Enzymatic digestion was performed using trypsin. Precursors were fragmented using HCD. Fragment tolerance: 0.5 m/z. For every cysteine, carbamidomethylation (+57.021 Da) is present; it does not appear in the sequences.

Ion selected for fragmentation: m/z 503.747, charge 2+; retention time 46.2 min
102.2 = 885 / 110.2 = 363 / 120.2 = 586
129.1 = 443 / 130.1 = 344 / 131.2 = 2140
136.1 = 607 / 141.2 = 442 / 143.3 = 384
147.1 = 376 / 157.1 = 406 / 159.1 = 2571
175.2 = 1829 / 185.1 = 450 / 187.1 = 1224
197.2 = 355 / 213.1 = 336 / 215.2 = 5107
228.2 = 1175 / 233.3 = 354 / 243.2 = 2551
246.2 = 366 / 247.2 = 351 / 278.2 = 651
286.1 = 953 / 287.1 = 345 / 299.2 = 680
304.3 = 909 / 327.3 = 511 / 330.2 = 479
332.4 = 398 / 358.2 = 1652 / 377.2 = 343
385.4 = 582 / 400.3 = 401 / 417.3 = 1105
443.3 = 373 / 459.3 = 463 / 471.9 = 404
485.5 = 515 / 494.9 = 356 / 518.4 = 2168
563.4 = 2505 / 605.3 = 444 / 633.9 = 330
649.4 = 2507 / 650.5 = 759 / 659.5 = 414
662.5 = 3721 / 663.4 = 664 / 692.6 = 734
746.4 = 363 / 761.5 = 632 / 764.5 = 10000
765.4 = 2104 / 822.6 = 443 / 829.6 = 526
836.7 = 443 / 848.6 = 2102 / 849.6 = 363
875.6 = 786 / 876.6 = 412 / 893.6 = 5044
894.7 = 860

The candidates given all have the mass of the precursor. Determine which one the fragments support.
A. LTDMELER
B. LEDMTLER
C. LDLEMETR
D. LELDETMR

It is B, LEDMTLER.

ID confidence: confident, 99%
Assignments:
* 175.2 = y1
* 215.2 = a2
* 243.2 = b2
* 304.3 = y2
* 330.2 = a3
* 358.2 = b3
* 400.3 = y3-NH3
* 417.3 = y3
* 494.9 = p-H2O^2
* 518.4 = y4
* 649.4 = y5
* 650.5 = y5 isotope
* 746.4 = y6-H2O
* 764.5 = y6
* 765.4 = y6 isotope
* 875.6 = y7-H2O
* 876.6 = y7-H2O isotope
* 893.6 = y7
* 894.7 = y7 isotope